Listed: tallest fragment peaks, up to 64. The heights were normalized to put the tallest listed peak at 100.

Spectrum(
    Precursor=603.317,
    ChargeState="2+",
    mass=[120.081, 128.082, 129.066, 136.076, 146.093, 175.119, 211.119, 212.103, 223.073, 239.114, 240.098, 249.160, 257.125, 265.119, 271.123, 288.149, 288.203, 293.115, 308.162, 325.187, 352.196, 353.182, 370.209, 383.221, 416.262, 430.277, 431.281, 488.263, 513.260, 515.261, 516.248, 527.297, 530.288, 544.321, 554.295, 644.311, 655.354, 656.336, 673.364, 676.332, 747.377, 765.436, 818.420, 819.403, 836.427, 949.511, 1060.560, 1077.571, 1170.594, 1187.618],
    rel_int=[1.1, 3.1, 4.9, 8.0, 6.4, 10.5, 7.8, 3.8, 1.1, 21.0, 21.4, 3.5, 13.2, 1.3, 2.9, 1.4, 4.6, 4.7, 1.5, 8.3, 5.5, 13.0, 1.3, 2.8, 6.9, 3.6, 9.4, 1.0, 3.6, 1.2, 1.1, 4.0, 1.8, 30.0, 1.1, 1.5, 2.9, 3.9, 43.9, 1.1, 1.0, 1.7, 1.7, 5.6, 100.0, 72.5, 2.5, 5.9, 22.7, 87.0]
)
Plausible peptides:
1) QQLYEQQLR: 0.50
2) QQIYEQQLR: 0.50
Mass alone cannot separate the I and L versions.
Peak annotations (top candidate):
136.076  imm Y
175.119  y1+
239.114  b2-H2O+
240.098  b2-NH3+
257.125  b2+
265.119  int. YE-CO
288.203  y2+
293.115  int. YE
352.196  b3-H2O+
353.182  b3-NH3+
370.209  b3+
416.262  y3+
515.261  b4-H2O+
516.248  b4-NH3+
527.297  y4-NH3+
530.288  y8-H2O++
544.321  y4+
644.311  b5-H2O+
655.354  y5-H2O+
656.336  y5-NH3+
673.364  y5+
818.420  y6-H2O+
819.403  y6-NH3+
836.427  y6+
949.511  y7+
1077.571  y8+

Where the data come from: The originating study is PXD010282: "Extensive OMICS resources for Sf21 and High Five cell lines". Organisms in this study: Spodoptera frugiperda and Trichoplusia ni. Recorded for this sample: strain: High Five; material: cells; extract: tryptic peptides, high pH reversed-phase prefractionated; method: MaxQuant Andromeda peak list, HCD FTMS. The proteins were cleaved with trypsin. Where isotope peaks gave a fragment's charge, it was converted to its singly charged m/z.